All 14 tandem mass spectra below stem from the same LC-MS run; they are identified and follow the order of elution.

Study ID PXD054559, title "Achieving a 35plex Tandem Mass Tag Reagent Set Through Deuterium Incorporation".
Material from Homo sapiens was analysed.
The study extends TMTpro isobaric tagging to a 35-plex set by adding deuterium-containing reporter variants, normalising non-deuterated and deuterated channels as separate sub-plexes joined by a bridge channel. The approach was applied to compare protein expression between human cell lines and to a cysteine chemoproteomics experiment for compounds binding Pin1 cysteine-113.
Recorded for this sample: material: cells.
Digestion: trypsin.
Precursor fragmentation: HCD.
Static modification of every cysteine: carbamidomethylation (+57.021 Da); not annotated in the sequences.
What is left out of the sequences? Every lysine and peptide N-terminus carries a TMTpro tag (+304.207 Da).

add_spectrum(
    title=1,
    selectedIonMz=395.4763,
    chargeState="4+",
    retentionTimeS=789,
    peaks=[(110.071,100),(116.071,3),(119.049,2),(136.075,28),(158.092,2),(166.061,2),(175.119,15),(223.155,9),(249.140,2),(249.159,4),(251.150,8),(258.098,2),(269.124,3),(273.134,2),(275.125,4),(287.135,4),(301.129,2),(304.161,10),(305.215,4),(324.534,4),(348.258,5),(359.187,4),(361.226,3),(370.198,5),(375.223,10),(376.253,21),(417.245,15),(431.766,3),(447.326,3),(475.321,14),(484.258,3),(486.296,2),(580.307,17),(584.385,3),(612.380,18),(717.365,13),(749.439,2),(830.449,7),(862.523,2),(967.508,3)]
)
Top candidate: AVHHLHYIER
Confidence in the match: secure, 99%
Formula: C66[13C]7H112N20[15N]2O17
Error: +0.6 ppm
Source protein: Small ribosomal subunit protein uS5m (MRPS5, P82675)
Position in protein: 275-284
Assigned peaks: 110.071 (immonium H), 136.075 (immonium Y), 158.092 (y1-NH3), 175.119 (y1), 223.155 (internal HL-CO), 251.150 (internal HL), 273.134 (internal HY-CO), 275.125 (internal HH), 287.135 (y2-NH3), 301.129 (internal HY), 304.161 (y2), 305.215 (whole tag), 348.258 (a1), 359.187 (y5++), 375.223 (b4++), 376.253 (b1), 417.245 (y3), 431.766 (b5++), 447.326 (a2), 475.321 (b2), 484.258 (y7++), 580.307 (y4), 584.385 (a3), 612.380 (b3), 717.365 (y5), 749.439 (b4), 830.449 (y6), 862.523 (b5), 967.508 (y7)

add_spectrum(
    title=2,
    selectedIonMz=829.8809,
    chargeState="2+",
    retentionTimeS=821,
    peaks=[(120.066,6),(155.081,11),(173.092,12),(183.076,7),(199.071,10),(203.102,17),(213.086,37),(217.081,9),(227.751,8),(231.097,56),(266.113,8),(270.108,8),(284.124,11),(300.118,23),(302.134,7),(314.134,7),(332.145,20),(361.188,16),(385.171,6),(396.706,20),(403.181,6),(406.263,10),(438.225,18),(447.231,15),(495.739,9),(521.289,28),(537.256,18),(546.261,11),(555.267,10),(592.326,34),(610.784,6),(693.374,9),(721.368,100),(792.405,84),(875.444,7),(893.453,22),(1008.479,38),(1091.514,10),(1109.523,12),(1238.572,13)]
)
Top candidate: TDAEATDTEATET
Confidence in the match: secure, 99%
Formula: C60[13C]7H108N14[15N]2O32
Error: -1.1 ppm
Source protein: Small ribosomal subunit protein bS16m (MRPS16, Q9Y3D3)
Position in protein: 125-137
Assigned peaks: 120.066 (y1), 155.081 (internal AT-H2O), 173.092 (internal AT), 199.071 (internal TD-H2O), 217.081 (internal TD), 231.097 (y2-H2O), 284.124 (internal EAT-H2O), 302.134 (internal EAT), 332.145 (y3-H2O), 403.181 (y4-H2O), 406.263 (b1), 521.289 (b2), 592.326 (b3), 693.374 (a4), 721.368 (b4), 792.405 (b5), 875.444 (b6-H2O), 893.453 (b6), 1008.479 (b7), 1091.514 (b8-H2O), 1109.523 (b8), 1238.572 (b9)

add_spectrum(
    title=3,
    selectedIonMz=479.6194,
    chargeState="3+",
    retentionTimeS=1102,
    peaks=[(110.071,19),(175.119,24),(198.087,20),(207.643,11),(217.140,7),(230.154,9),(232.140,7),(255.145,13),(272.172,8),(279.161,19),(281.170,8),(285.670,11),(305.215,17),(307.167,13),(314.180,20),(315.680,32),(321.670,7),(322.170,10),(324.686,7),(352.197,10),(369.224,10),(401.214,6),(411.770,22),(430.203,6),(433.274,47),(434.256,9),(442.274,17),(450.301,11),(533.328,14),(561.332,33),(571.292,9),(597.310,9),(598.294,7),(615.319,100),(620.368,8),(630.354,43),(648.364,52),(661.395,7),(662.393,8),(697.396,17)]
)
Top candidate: HQGLGGTLPPR
Confidence in the match: probable, 90%
Formula: C57[13C]7H106N18[15N]2O17
Error: +10.0 ppm
Source protein: Protein CASC3 (CASC3, O15234)
Position in protein: 284-294
Assigned peaks: 110.071 (immonium H), 175.119 (y1), 255.145 (y2-NH3), 272.172 (y2), 285.670 (b2++), 305.215 (whole tag), 314.180 (b3++), 352.197 (y3-NH3), 369.224 (y3), 434.256 (y9++), 442.274 (b1), 697.396 (y7)

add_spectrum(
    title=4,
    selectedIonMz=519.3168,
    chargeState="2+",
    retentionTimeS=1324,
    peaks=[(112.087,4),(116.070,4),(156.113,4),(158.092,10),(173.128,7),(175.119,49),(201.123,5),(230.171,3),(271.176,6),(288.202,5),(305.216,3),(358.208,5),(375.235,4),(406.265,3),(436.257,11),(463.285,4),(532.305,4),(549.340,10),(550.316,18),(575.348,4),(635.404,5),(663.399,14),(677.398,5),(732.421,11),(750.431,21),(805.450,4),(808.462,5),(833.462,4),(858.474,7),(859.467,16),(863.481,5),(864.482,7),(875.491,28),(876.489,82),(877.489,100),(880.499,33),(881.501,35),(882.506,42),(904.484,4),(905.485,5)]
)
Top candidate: GTSLSIR
Confidence in the match: secure, 99%
Formula: C38[13C]7H81N11[15N]2O14
Error: -1.1 ppm
Source protein: Alpha-2-macroglobulin (A2M, Q7SIH1)
Position in protein: 416-422
Assigned peaks: 112.087 (immonium R-NH3), 158.092 (y1-NH3), 175.119 (y1), 271.176 (y2-NH3), 288.202 (y2), 305.216 (whole tag), 358.208 (y3-NH3), 375.235 (y3), 463.285 (b2), 532.305 (b3-H2O), 550.316 (b3), 575.348 (y5), 635.404 (a4), 663.399 (b4), 732.421 (b5-H2O), 750.431 (b5)

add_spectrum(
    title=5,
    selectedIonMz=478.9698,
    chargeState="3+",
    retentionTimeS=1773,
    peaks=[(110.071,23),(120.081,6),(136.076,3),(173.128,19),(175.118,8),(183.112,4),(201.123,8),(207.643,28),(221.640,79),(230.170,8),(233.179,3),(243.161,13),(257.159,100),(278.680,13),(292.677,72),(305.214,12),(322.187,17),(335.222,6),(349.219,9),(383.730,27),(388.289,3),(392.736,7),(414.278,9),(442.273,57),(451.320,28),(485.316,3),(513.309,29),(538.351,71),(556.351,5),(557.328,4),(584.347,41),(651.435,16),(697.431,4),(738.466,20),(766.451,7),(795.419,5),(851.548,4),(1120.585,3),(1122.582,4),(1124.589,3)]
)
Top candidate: HAALSLSK
Confidence in the match: secure, 99%
Formula: C52[13C]14H113N13[15N]4O17
Error: +1.7 ppm
Source protein: Integrin-linked kinase-associated serine/threonine phosphatase 2C (ILKAP, Q9H0C8)
Position in protein: 251-258
Assigned peaks: 110.071 (immonium H), 173.128 (internal LS-CO), 183.112 (internal LS-H2O), 201.123 (internal LS), 221.640 (b1++), 257.159 (b2++), 292.677 (b3++), 305.214 (whole tag), 349.219 (b4++), 383.730 (b5-H2O++), 392.736 (b5++), 414.278 (a1), 442.273 (b1), 451.320 (y1), 485.316 (a2), 513.309 (b2), 538.351 (y2), 556.351 (a3), 584.347 (b3), 651.435 (y3), 697.431 (b4), 738.466 (y4), 766.451 (b5-H2O), 851.548 (y5)

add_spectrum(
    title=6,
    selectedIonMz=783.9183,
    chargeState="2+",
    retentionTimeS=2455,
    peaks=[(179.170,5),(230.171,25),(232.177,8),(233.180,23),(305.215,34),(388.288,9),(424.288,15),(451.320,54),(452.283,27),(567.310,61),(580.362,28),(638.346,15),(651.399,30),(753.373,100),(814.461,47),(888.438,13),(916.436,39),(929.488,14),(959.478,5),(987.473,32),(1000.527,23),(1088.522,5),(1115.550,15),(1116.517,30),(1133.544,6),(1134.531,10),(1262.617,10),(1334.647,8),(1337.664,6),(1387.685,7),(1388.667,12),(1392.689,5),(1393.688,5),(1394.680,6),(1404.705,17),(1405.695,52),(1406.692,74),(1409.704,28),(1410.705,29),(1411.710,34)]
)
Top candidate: FDADYAEK
Confidence in the match: secure, 99%
Formula: C59[13C]14H109N11[15N]4O22
Error: -0.1 ppm
Assigned peaks: 305.215 (whole tag), 424.288 (a1), 451.320 (y1), 452.283 (b1), 567.310 (b2), 580.362 (y2), 638.346 (b3), 651.399 (y3), 753.373 (b4), 814.461 (y4), 888.438 (a5), 916.436 (b5), 929.488 (y5), 959.478 (a6), 987.473 (b6), 1000.527 (y6), 1088.522 (a7), 1115.550 (y7), 1116.517 (b7)

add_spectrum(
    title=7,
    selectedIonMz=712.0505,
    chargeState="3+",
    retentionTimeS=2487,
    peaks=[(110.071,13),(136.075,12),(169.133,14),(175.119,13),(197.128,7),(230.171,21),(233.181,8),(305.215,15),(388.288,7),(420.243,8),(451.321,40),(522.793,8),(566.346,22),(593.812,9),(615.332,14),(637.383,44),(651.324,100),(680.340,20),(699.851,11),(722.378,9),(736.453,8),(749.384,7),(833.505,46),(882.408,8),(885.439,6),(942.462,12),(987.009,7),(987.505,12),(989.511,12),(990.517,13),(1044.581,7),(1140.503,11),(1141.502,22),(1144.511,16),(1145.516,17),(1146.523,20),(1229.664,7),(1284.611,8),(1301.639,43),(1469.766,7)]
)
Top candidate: DRYYGINDPVADK
Confidence in the match: secure, 99%
Formula: C83[13C]14H150N20[15N]4O29
Error: -2.6 ppm
Source protein: Pre-mRNA-splicing factor RBM22 (RBM22, Q9NW64)
Position in protein: 200-212
Assigned peaks: 136.075 (immonium Y), 169.133 (internal PV-CO), 197.128 (internal PV), 305.215 (whole tag), 420.243 (b1), 451.321 (y1), 566.346 (y2), 593.812 (b7++), 637.383 (y3), 651.324 (b8++), 699.851 (b9++), 722.378 (b3-NH3), 736.453 (y4), 749.384 (b10++), 833.505 (y5), 885.439 (b4-NH3), 942.462 (b5-NH3), 1284.611 (b8-NH3), 1301.639 (b8)

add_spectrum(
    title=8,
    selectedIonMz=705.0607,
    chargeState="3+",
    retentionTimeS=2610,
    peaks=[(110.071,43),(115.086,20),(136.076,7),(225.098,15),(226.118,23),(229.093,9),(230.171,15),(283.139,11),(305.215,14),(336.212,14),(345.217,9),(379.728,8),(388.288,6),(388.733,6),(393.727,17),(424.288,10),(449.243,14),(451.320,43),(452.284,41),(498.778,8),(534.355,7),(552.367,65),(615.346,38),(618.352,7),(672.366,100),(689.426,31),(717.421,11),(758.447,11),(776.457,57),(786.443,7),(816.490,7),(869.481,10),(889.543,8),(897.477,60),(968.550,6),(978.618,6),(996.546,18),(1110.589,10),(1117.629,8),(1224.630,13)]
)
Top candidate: FYGPQVNNISHTK
Confidence in the match: secure, 99%
Formula: C84[13C]14H151N21[15N]4O26
Error: -0.5 ppm
Source protein: Actin nucleation-promoting factor WASL (WASL, O00401)
Position in protein: 174-186
Assigned peaks: 110.071 (immonium H), 136.076 (immonium Y), 225.098 (internal SH), 226.118 (internal PQ), 229.093 (internal NN), 283.139 (internal GPQ), 305.215 (whole tag), 336.212 (y3-H2O++), 345.217 (y3++), 379.728 (y4-H2O++), 388.733 (y4++), 424.288 (a1), 451.320 (y1), 452.284 (b1), 534.355 (y2-H2O), 552.367 (y2), 615.346 (b2), 672.366 (b3), 689.426 (y3), 758.447 (y4-H2O), 776.457 (y4), 869.481 (a5), 889.543 (y5), 897.477 (b5), 968.550 (a6), 996.546 (b6), 1110.589 (b7), 1117.629 (y7), 1224.630 (b8)

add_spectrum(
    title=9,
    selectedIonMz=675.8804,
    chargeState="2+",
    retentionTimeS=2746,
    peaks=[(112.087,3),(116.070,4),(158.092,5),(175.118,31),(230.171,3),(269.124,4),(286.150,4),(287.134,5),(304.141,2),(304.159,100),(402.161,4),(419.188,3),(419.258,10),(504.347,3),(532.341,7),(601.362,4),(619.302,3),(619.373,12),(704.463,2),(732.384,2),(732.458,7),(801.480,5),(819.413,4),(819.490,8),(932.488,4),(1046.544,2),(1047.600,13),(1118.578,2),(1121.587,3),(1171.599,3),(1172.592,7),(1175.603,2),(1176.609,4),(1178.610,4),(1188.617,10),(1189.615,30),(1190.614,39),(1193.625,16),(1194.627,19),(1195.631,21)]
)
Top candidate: NLSLSIDER
Confidence in the match: secure, 99%
Formula: C51[13C]7H100N14[15N]2O20
Error: -1.0 ppm
Source protein: RNA-binding protein 12B (RBM12B, Q8IXT5)
Position in protein: 290-298
Assigned peaks: 112.087 (immonium R-NH3), 158.092 (y1-NH3), 175.118 (y1), 286.150 (y2-H2O), 287.134 (y2-NH3), 304.159 (y2), 402.161 (y3-NH3), 419.188 (y3), 419.258 (b1), 504.347 (a2), 532.341 (b2), 601.362 (b3-H2O), 619.302 (y5), 619.373 (b3), 704.463 (a4), 732.384 (y6), 732.458 (b4), 801.480 (b5-H2O), 819.413 (y7), 819.490 (b5), 932.488 (y8), 1047.600 (b7)

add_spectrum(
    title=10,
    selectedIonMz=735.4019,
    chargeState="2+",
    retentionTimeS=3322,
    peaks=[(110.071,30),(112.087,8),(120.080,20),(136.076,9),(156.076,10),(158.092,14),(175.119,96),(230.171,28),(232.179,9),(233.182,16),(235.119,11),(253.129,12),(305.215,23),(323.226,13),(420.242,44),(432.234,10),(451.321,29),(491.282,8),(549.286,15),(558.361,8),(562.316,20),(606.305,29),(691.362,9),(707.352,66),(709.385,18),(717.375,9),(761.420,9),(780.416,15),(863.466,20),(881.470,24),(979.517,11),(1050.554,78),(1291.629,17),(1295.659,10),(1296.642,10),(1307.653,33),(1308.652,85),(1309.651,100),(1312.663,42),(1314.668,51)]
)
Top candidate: DAAFATLVSDR
Confidence in the match: secure, 99%
Formula: C58[13C]7H105N15[15N]2O21
Error: +3.1 ppm
Source protein: Nuclear pore complex protein Nup85 (NUP85, Q9BW27)
Position in protein: 495-505
Assigned peaks: 112.087 (immonium R-NH3), 120.080 (immonium F), 158.092 (y1-NH3), 175.119 (y1), 305.215 (whole tag), 420.242 (b1), 491.282 (b2), 562.316 (b3), 691.362 (b4-H2O), 709.385 (b4), 761.420 (y7), 780.416 (b5), 863.466 (b6-H2O), 881.470 (b6), 979.517 (y9), 1050.554 (y10), 1295.659 (b10)

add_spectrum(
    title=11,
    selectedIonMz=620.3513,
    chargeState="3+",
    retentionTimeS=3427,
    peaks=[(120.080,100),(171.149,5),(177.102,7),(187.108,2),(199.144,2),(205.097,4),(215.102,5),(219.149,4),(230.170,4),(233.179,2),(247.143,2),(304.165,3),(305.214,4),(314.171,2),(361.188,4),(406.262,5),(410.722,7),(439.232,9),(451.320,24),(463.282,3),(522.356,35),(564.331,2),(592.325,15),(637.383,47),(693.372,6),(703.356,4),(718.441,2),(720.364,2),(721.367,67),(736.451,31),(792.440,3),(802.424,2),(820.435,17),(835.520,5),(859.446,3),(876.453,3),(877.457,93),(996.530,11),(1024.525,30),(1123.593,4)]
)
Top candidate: TGEEVGFVVDAK
Confidence in the match: secure, 99%
Formula: C71[13C]14H137N15[15N]4O26
Error: -0.7 ppm
Source protein: Filamin-B (FLNB, O75369)
Position in protein: 1630-1641
Assigned peaks: 120.080 (immonium F), 171.149 (internal VV-CO), 177.102 (internal GF-CO), 187.108 (internal VD-CO), 199.144 (internal VV), 205.097 (internal GF), 215.102 (internal VD), 219.149 (internal FV-CO), 247.143 (internal FV), 304.165 (internal VGF), 305.214 (whole tag), 314.171 (internal VVD), 406.262 (b1), 451.320 (y1), 463.282 (b2), 522.356 (y2), 564.331 (a3), 592.325 (b3), 637.383 (y3), 693.372 (a4), 703.356 (b4-H2O), 718.441 (y4-H2O), 721.367 (b4), 736.451 (y4), 792.440 (a5), 802.424 (b5-H2O), 820.435 (b5), 835.520 (y5), 859.446 (b6-H2O), 877.457 (b6), 996.530 (a7), 1024.525 (b7), 1123.593 (b8)

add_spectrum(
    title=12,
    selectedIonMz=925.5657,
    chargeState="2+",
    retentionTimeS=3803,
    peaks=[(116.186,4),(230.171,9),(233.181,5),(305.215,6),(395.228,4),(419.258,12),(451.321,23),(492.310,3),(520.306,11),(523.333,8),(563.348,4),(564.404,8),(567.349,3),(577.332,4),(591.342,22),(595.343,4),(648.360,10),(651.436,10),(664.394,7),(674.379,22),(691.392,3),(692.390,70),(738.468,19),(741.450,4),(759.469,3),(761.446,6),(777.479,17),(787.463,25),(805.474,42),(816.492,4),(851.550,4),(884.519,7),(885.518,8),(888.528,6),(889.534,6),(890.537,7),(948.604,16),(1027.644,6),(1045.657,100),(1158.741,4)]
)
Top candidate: NTATIPPISSLK
Confidence in the match: secure, 99%
Formula: C71[13C]14H146N16[15N]4O24
Error: -0.1 ppm
Source protein: Protein MMS22-like (MMS22L, Q6ZRQ5)
Position in protein: 1055-1066
Assigned peaks: 305.215 (whole tag), 395.228 (internal PPIS), 419.258 (b1), 451.321 (y1), 492.310 (a2), 520.306 (b2), 523.333 (y7++), 563.348 (a3), 564.404 (y2), 591.342 (b3), 595.343 (internal PPISSL), 651.436 (y3), 664.394 (a4), 674.379 (b4-H2O), 692.390 (b4), 738.468 (y4), 777.479 (a5), 787.463 (b5-H2O), 805.474 (b5), 851.550 (y5), 884.519 (b6-H2O), 948.604 (y6), 1027.644 (y7-H2O), 1045.657 (y7), 1158.741 (y8)

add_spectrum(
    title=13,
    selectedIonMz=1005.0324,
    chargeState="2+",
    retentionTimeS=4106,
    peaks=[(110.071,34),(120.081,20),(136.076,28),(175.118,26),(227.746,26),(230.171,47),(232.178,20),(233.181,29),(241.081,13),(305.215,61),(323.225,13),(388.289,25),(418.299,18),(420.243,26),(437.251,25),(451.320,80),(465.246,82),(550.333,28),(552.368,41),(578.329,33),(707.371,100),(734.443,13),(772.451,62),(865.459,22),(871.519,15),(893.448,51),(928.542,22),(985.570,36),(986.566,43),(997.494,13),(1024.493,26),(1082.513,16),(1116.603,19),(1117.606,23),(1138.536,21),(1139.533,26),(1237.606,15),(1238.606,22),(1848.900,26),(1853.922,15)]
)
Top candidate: CIEWMGGVGYTK
Confidence in the match: secure, 99%
Formula: C78[13C]14H143N17[15N]4O24S2
Error: +4.7 ppm
Source protein: Short/branched chain specific acyl-CoA dehydrogenase, mitochondrial (ACADSB, P45954)
Position in protein: 385-396
Assigned peaks: 136.076 (immonium Y), 305.215 (whole tag), 437.251 (a1), 451.320 (y1), 465.246 (b1), 550.333 (a2), 552.368 (y2), 578.329 (b2), 707.371 (b3), 772.451 (y4), 865.459 (a4), 871.519 (y5), 893.448 (b4), 928.542 (y6), 985.570 (y7), 986.566 (y7 13C), 1024.493 (b5), 1116.603 (y8), 1117.606 (y8 13C), 1138.536 (b7), 1139.533 (b7 13C), 1237.606 (b8), 1238.606 (b8 13C)

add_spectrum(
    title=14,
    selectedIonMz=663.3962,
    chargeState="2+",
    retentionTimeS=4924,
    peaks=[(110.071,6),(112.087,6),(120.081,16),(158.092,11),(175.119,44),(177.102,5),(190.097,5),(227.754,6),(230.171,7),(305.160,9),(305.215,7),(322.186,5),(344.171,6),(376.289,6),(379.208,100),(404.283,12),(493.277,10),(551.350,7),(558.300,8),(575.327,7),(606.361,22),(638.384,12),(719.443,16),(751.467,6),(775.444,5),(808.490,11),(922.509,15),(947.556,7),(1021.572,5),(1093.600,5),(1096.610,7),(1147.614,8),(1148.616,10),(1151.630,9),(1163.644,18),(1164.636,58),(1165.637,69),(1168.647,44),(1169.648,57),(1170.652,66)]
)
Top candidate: VFSIGPVFR
Confidence in the match: secure, 99%
Formula: C58[13C]7H101N13[15N]2O14
Error: -3.7 ppm
Source protein: Aspartate--tRNA ligase, cytoplasmic (DARS1, P14868)
Position in protein: 265-273
Assigned peaks: 112.087 (immonium R-NH3), 120.081 (immonium F), 158.092 (y1-NH3), 175.119 (y1), 305.160 (y2-NH3), 305.215 (whole tag), 322.186 (y2), 376.289 (a1), 404.283 (b1), 551.350 (b2), 558.300 (y5-NH3), 575.327 (y5), 638.384 (b3), 751.467 (b4), 775.444 (y7), 808.490 (b5), 922.509 (y8)